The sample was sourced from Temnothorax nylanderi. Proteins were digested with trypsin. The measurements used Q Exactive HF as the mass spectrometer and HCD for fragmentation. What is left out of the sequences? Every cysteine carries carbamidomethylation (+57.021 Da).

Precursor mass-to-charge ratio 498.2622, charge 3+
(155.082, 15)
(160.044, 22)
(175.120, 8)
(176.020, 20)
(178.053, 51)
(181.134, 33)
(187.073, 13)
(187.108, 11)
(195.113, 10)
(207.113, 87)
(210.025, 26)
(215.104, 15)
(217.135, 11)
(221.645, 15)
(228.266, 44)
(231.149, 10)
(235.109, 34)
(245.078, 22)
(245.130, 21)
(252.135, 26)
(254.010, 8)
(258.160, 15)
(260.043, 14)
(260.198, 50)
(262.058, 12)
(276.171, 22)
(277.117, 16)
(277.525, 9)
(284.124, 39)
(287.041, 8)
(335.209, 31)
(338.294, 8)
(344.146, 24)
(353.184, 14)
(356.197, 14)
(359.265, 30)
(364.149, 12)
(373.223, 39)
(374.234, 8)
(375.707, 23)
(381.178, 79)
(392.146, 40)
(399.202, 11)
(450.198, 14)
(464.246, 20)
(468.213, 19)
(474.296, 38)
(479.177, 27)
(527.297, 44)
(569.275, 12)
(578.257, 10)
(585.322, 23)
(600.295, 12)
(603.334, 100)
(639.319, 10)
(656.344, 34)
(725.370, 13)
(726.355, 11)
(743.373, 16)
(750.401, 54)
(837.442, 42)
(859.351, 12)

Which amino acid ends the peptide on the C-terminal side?
That is lysine (K).

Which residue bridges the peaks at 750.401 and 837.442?
The residue matching the gap of 87.041 is serine (S), residue mass 87.032.

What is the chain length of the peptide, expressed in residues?
13 residues.

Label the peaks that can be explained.
260.198 y2 +LK | 359.265 y3 +V | 474.296 y4 +D | 603.334 y5 +E | 750.401 y6 +F | 375.707 y6²⁺ | 837.442 y7 +S | 276.171 b2 +KF | 373.223 b3 +P | 527.297 b5 +PG | 656.344 b6 +E | 743.373 b7 +S | 585.322 y5-H2O | 600.295 y11-H2O²⁺ | 258.160 b2-H2O | 356.197 b3-NH3 | 639.319 b6-NH3 | 725.370 b7-H2O | 726.355 b7-NH3 | 252.135 PPG internal | 284.124 PGE internal | 344.146 EDV internal | 364.149 ESF internal | 381.178 PPGE internal | 392.146 FED internal | 399.202 FPPG internal | 479.177 SFED internal

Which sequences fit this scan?
KFPPGESFEDVLK
Estimated confidence: 99%

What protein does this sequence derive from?
Calponin (DBV15_01745, A0A4V3SAY4, Temnothorax longispinosus), residues 90 to 102.

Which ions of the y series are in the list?
y2, y3, y4, y5, y6 and y7.